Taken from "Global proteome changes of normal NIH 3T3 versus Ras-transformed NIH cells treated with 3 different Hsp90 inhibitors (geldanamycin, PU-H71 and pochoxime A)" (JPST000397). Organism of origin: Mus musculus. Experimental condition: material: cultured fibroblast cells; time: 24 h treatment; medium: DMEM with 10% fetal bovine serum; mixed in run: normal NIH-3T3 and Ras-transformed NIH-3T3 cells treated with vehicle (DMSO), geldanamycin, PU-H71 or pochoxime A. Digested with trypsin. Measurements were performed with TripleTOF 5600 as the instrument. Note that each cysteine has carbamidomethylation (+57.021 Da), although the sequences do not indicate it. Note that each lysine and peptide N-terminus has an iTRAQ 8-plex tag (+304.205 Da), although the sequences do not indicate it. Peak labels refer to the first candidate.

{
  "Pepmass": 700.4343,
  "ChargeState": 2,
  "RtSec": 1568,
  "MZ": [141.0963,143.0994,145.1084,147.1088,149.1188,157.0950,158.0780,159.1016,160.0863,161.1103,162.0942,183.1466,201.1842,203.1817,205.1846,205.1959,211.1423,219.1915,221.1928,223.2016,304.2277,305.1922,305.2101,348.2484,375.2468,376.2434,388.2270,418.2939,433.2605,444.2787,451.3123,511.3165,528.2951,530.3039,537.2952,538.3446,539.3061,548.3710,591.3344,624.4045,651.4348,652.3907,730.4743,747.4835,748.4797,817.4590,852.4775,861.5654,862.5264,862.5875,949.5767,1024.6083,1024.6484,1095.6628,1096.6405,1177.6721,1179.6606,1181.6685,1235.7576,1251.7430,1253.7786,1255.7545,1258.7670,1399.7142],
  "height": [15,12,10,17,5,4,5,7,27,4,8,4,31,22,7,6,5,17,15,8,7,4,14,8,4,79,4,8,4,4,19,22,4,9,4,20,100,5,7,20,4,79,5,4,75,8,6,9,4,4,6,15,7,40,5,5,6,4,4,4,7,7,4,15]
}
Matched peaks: [(451.3123, "y1 +K"), (538.3446, "y2 +S"), (651.4348, "y3 +I"), (748.4797, "y4 +P"), (861.5654, "y5 +I"), (1024.6083, "y6 +Y"), (376.2434, "b1 +A"), (539.3061, "b2 +Y"), (652.3907, "b3 +I"), (862.5264, "b5 +PI"), (730.4743, "y4-H2O"), (348.2484, "a1"), (511.3165, "a2"), (624.4045, "a3"), (183.1466, "IP-CO internal"), (211.1423, "IP internal"), (305.2101, "whole tag")]
Assignment: AYIPISK
Match confidence: very strong
PTMs: only the fixed ones
Molecular formula: C52[13C]14H110N14[15N]2O16
Cleavages seen: 6 of 6
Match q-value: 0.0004
Source protein: Transmembrane glycoprotein NMB (Gpnmb, Q99P91)
Location: 219-225